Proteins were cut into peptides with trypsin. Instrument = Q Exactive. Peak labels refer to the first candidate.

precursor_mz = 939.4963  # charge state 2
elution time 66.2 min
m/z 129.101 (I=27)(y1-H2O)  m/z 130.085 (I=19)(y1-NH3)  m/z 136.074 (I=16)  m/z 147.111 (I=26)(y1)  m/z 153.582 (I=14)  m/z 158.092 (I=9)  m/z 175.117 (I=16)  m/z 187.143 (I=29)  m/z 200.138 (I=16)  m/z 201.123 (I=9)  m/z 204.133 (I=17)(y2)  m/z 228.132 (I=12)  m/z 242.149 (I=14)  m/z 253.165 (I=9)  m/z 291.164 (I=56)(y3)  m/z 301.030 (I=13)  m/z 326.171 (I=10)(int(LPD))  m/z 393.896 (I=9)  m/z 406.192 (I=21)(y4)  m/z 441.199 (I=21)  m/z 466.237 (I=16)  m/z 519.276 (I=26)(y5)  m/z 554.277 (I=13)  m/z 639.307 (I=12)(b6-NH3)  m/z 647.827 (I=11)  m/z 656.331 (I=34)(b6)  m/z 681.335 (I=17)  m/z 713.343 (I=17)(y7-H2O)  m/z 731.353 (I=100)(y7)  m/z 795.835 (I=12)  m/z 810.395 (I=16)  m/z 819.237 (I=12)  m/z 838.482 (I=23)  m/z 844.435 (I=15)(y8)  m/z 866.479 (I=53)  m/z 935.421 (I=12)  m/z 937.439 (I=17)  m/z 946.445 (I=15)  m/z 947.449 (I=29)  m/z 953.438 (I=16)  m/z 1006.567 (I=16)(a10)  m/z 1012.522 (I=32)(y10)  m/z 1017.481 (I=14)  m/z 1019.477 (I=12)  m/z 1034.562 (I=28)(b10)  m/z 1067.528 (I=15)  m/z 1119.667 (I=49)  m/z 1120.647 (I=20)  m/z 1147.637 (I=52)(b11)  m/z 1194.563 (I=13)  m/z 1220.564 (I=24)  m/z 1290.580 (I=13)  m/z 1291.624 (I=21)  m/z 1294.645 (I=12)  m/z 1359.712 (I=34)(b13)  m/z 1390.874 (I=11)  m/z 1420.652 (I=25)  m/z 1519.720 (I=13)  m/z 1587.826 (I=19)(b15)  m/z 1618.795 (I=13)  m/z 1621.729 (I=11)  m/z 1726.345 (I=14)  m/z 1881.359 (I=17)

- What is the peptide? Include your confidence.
  ALDRAEPLPALPDLDSGK (99%)

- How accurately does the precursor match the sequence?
  From the calculated m/z, 939.5020, an error of -6.1 ppm follows.

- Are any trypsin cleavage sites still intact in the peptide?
  1, on the C-terminal side of R4.

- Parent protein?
  Uncharacterized protein (NITMOv2_0316, A0A0K2G7A8), residues 35 to 52.

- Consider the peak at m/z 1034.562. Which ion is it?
  mz=1034.562; ion=b10; description=the first 10 residues (ALDRAEPLPA), charge 1+